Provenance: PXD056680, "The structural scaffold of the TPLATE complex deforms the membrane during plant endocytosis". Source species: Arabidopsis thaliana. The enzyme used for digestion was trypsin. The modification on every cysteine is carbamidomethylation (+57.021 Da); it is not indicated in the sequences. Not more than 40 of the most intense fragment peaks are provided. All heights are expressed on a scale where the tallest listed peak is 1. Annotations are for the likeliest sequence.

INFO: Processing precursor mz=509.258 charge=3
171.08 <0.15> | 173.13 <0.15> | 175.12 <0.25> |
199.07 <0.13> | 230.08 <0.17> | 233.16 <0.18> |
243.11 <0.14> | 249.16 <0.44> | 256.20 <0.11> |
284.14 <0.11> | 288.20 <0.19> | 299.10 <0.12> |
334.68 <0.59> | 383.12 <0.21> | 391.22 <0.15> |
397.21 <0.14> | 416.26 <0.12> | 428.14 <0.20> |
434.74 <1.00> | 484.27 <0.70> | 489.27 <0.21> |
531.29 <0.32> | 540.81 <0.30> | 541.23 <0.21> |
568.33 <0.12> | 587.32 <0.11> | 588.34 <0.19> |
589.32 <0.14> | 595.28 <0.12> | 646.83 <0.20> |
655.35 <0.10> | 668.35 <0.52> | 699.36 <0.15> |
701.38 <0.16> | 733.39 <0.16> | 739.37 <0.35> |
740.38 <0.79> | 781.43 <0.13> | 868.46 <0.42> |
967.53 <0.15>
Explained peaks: y(1)+ 175.12, b(2)-H2O+ 199.07, internal DN 230.08, y(2)+ 288.20, y(5)++ 334.68, y(6)++ 391.22, y(3)+ 416.26, b(4)-H2O+ 428.14, y(7)++ 434.74, y(8)++ 484.27, y(4)+ 531.29, y(9)++ 540.81, b(5)-H2O+ 541.23, y(10)-NH3++ 589.32, y(11)-NH3++ 646.83, y(11)++ 655.35, y(5)+ 668.35, y(6)+ 781.43, y(7)+ 868.46, y(8)+ 967.53
Hits: {"ESDNLVSLHDQIR": "secure, 99%"}
Molecular formula: C63H104N20O24
Monoisotopic mass: 1524.7532 Da
Share of listed intensity explained: 59%
Backbone bonds with an ion: 10 of 12
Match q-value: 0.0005